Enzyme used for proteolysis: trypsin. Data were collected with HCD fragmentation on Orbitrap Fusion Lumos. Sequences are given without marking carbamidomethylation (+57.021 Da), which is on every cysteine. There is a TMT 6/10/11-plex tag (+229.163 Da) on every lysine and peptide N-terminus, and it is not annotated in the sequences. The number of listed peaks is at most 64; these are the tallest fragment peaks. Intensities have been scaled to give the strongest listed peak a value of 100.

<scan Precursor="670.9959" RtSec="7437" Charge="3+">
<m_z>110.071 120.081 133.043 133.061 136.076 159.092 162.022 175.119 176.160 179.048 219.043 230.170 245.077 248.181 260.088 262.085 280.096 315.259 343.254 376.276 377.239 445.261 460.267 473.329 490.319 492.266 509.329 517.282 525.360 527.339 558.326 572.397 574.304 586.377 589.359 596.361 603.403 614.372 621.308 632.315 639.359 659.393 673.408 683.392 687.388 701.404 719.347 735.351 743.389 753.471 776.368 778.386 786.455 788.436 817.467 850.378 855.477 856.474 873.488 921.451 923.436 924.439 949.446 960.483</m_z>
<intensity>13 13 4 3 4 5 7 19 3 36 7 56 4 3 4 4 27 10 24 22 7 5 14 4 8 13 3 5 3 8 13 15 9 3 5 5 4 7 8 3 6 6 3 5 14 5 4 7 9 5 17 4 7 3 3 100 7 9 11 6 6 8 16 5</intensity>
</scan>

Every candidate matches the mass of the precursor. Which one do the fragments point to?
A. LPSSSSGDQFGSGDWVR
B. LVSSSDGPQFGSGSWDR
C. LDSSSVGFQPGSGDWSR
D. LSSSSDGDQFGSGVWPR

Option A: LPSSSSGDQFGSGDWVR. b and y ions matched to peaks: 12 for A, 2 for B, 2 for C and 2 for D.

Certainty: 0.99
Interpreted peaks: 175.119 is y1, 460.267 is y3, 632.315 is y5, 719.347 is y6, 776.368 is y7, 923.436 is y8, 343.254 is b1, 527.339 is b3, 614.372 is b4, 701.404 is b5, 788.436 is b6, 960.483 is b8, 509.329 is b3-H2O, 596.361 is b4-H2O, 683.392 is b5-H2O, 315.259 is a1, 586.377 is a4, 673.408 is a5, 260.088 is internal SGD, 120.081 is Imm-F, 159.092 is Imm-W, 230.170 is intact tag